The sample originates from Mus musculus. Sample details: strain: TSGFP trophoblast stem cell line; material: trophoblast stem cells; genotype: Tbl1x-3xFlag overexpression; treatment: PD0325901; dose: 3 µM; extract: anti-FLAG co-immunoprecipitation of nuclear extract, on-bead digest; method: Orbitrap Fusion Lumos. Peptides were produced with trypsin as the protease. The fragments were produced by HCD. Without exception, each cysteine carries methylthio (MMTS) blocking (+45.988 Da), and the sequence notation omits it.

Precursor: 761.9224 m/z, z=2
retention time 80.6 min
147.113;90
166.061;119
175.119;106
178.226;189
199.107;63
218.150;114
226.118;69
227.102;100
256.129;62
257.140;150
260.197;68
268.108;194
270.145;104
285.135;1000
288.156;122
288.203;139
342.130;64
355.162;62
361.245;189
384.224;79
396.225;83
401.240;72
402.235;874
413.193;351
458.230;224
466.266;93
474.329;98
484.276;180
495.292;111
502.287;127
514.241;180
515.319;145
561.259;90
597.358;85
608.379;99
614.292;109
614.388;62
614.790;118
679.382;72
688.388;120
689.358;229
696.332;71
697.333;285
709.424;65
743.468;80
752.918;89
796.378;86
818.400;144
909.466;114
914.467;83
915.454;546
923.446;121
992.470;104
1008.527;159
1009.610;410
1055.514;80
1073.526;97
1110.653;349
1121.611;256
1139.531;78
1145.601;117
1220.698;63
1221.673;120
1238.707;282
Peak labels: y1 at 147.113; internal TP at 199.107; y2 at 218.150; internal PSA at 256.129; a2 at 257.140; internal TPA at 270.145; b2 at 285.135; y3-NH3 at 288.156; y4-H2O at 384.224; internal PANI at 396.225; y4 at 402.235; b3 at 413.193; internal PANIV at 495.292; b4 at 514.241; y5 at 515.319; y6-NH3 at 597.358; internal PANIVI at 608.379; y6 at 614.388; y13-H2O²⁺ at 679.382; y13²⁺ at 688.388; parent-H2O²⁺ at 752.918; b7 at 796.378; b8 at 909.466; b9 at 1008.527; y10 at 1009.610; y11 at 1110.653; b10 at 1121.611; y12-H2O at 1220.698; y12-NH3 at 1221.673; y12 at 1238.707
Proposed sequence: FHQTPANIVIPSAK [0.99]
PTMs: none | Bonds covered: 10 of 13 | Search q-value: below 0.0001 | Taxon: Mus musculus | Neutral mass: 1521.830 Da